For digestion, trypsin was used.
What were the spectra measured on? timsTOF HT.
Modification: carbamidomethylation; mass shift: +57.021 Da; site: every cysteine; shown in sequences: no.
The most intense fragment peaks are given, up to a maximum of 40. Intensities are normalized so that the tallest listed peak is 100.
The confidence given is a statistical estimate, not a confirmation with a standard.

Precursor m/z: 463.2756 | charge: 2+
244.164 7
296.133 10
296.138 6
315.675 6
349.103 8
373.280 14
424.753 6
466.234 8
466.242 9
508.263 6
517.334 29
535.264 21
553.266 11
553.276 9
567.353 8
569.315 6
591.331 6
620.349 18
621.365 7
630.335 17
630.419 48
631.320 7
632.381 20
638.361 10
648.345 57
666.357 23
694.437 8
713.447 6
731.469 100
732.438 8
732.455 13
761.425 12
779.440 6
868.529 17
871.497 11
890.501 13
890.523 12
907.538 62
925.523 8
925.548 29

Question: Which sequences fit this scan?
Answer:
#1 GHTLGSLLK (prob. 99%)

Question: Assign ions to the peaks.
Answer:
ion	m/z
b3	296.133
y3	373.280
b5	466.242
y5	517.334
b6-H2O	535.264
b6	553.276
y6	630.419
a7	638.361
b7-H2O	648.345
b7	666.357
y7-H2O	713.447
y7	731.469
b8-H2O	761.425
b8	779.440
y8	868.529
prec	925.548

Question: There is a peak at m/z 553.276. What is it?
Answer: What appears at m/z 553.276 is b6, namely the first 6 residues (GHTLGS), charge 1+.